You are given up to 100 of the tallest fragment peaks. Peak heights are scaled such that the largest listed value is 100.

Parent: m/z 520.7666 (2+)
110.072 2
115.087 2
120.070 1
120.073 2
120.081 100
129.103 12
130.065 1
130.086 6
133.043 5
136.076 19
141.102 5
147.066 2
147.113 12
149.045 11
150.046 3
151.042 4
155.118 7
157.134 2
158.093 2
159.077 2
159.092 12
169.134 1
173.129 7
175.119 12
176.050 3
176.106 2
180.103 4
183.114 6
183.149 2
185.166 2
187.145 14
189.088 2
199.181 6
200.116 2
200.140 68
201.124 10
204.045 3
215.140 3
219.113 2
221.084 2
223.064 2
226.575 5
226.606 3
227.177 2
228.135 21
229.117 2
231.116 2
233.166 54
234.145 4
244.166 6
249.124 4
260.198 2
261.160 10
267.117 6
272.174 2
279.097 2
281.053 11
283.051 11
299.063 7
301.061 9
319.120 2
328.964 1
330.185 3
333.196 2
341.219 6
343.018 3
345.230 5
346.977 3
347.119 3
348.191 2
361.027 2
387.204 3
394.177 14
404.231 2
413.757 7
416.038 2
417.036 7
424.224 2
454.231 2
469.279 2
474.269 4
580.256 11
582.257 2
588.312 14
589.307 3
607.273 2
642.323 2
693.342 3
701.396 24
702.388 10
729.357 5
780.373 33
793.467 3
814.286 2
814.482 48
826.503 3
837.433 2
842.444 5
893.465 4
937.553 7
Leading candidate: FISLWC[Carbamidomethyl]SK
Conf.: 99%
Molecular formula: C49H73N11O12S | Error: +2.5 ppm | Matched intensity: 37%
Fragment ions: {"147.113": "y_1", "234.145": "y_2", "394.177": "y_3", "580.256": "y_4", "693.342": "y_5", "780.373": "y_6", "893.465": "y_7", "261.160": "b_2", "348.191": "b_3", "129.103": "y_1-H2O", "130.086": "y_1-NH3", "330.185": "b_3-H2O", "233.166": "a_2", "387.204": "int SLW", "120.081": "Imm-F", "133.043": "Imm-C(cam)", "159.092": "Imm-W"}

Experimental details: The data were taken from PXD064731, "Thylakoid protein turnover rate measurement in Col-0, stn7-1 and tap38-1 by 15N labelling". organism=Arabidopsis thaliana. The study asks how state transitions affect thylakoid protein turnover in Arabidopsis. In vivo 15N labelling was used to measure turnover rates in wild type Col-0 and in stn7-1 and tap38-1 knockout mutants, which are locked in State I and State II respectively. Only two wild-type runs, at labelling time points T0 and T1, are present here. Conditions of this sample: strain: Col-0; genotype: wild type; treatment: 15N metabolic labelling. Proteins were digested with trypsin. Mass spectrometer Orbitrap Exploris 240, fragmentation HCD.